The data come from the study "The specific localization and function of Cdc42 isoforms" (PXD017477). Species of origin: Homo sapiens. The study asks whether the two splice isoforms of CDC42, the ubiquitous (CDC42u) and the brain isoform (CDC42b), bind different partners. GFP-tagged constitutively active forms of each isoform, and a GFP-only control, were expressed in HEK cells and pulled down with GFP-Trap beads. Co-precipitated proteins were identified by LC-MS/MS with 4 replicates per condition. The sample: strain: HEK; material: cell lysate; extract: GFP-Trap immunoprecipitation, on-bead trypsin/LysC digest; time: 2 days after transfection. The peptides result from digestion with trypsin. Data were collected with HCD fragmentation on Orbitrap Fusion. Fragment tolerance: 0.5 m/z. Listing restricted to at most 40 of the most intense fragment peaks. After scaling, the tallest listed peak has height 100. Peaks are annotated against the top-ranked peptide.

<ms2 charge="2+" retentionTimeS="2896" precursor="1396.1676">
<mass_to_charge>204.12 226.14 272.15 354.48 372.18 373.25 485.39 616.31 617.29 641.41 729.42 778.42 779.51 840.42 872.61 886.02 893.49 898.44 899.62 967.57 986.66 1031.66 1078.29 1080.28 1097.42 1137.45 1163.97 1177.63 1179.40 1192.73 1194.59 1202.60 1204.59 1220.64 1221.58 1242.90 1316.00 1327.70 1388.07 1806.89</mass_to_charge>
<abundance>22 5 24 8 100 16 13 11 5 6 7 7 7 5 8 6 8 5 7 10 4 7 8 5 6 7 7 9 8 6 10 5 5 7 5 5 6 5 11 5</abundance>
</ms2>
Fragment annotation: 204.12 is y2 +GK | 372.18 is y4 +PA | 485.39 is y5 +I | 616.31 is y6 +M | 729.42 is y7 +I | 986.66 is y9 +QE | 641.41 is b7 | 778.42 is b8 +H | 893.49 is b9 +D | 1078.29 is b11 +NA | 1192.73 is b12 +N | 967.57 is b20 2+ | 840.42 is y8-H2O | 1204.59 is y23-H2O 2+ | 1388.07 is prec-NH3 2+ | 373.25 is y4 iso1 | 617.29 is y6 iso1
Best match: GGPPGQFHDNANGGQNGTVQEIMIPAGK
Confidence: 90%
PTMs: none
Calculated mass: 2790.3144 Da
Explained intensity: 60%
Observed mass: 2790.321 Da
Order taken from the database: G1-F7, N10-A11, G13-V19, P25-A26, G27-K28